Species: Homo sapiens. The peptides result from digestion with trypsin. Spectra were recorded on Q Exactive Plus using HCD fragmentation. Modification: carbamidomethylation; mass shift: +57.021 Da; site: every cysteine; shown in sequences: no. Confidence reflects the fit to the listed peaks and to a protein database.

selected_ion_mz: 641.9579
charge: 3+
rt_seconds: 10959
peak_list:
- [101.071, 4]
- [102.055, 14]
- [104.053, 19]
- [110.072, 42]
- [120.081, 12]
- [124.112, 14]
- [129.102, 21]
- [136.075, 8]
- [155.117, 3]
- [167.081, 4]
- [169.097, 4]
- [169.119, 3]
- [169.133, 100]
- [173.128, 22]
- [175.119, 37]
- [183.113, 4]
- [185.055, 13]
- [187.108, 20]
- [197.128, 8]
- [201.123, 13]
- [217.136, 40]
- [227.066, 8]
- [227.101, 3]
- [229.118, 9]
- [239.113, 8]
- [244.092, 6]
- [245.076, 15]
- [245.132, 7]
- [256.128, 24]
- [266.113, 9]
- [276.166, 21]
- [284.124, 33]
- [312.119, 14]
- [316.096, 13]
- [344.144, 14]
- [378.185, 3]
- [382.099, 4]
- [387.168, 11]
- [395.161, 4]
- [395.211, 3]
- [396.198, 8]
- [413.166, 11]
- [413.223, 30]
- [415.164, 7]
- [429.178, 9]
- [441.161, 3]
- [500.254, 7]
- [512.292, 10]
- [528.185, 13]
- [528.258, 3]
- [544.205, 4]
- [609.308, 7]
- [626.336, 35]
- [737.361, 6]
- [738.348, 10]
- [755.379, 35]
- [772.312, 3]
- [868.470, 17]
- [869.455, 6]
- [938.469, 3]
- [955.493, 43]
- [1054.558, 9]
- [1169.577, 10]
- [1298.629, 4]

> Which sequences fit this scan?
- LMS[Phospho]DVEDVSLENVHTR (confident)

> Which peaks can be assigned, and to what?
175.119 -> y1, 276.166 -> y2, 413.223 -> y3, 512.292 -> y4, 626.336 -> y5, 755.379 -> y6, 868.470 -> y7, 955.493 -> y8, 1054.558 -> y9, 1169.577 -> y10, 1298.629 -> y11, 245.132 -> b2, 395.211 -> y3-H2O, 396.198 -> y3-NH3, 737.361 -> y6-H2O, 738.348 -> y6-NH3, 938.469 -> y8-NH3, 429.178 -> b4-H3PO4, 772.312 -> b7-H3PO4, 217.136 -> a2, 169.097 -> VS-H2O internal, 173.128 -> SL-CO internal, 183.113 -> SL-H2O internal, 187.108 -> VS internal, 201.123 -> SL internal, 227.066 -> ED-H2O internal, 229.118 -> VE internal, 239.113 -> HT internal, 244.092 -> EN internal, 245.076 -> ED internal, 344.144 -> DVE internal, 382.099 -> S[Phospho]DV internal, 102.055 -> imm(E), 104.053 -> imm(M), 110.072 -> imm(H)

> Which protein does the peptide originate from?
Bromodomain and WD repeat-containing protein 1 (BRWD1, Q9NSI6), residues 1941 to 1956.

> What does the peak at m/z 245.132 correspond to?
Peak m/z 245.132 -> b2: the first 2 residues (LM), charge 1+.